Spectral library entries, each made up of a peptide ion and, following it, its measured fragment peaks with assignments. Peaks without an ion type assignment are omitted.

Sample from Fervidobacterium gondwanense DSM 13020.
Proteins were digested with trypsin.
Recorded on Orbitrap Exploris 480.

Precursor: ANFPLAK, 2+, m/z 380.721
mass=120.08, height=53 <immonium F>
mass=129.10, height=21 <y1-H2O>
mass=130.09, height=16 <y1-NH3>
mass=147.11, height=21 <y1>
mass=158.09, height=20 <a2>
mass=169.06, height=42 <b2-NH3>
mass=183.15, height=15 <internal PL-CO>
mass=186.09, height=78 <b2>
mass=200.14, height=11 <y2-H2O>
mass=211.14, height=23 <internal PL>
mass=214.65, height=10 <y4++>
mass=217.13, height=14 <internal FP-CO>
mass=218.15, height=53 <y2>
mass=245.13, height=11 <internal FP>
mass=282.18, height=21 <internal PLA>
mass=288.18, height=9 <y5++>
mass=316.13, height=9 <b3-NH3>
mass=331.23, height=32 <y3>
mass=428.29, height=100 <y4>
mass=575.35, height=30 <y5>
mass=672.37, height=34 <y6-NH3>
mass=689.40, height=10 <y6>
Posterior probability: 0.99

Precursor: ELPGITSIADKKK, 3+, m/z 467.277
mass=127.09, height=5 <internal PG-CO>
mass=129.10, height=30 <y1-H2O>
mass=130.09, height=7 <y1-NH3>
mass=143.12, height=15 <internal GI-CO>
mass=147.11, height=13 <y1>
mass=155.08, height=50 <internal PG>
mass=171.11, height=8 <internal GI>
mass=215.14, height=100 <a2>
mass=225.12, height=12 <b2-H2O>
mass=243.13, height=14 <b2>
mass=244.13, height=5 <internal DK>
mass=257.20, height=9 <y2-H2O>
mass=268.17, height=20 <internal LPG>
mass=275.21, height=13 <y2>
mass=295.19, height=5 <y5++>
mass=315.16, height=4 <internal ADK>
mass=369.21, height=7 <internal PGIT>
mass=386.57, height=41 <y11+++>
mass=403.30, height=15 <y3>
mass=443.26, height=5 <internal ADKK>
mass=445.77, height=8 <y8++>
mass=456.25, height=12 <internal PGITS>
mass=502.31, height=5 <y9++>
mass=518.33, height=9 <y4>
mass=521.82, height=6 <y10-H2O++>
mass=530.82, height=16 <y10++>
mass=570.35, height=6 <y11-H2O++>
mass=570.85, height=8 <y11-H2O++ M+1>
mass=579.35, height=38 <y11++>
mass=589.37, height=28 <y5>
mass=702.45, height=9 <y6>
mass=890.54, height=25 <y8>
mass=1003.62, height=5 <y9>
mass=1060.63, height=14 <y10>
Posterior probability: 0.99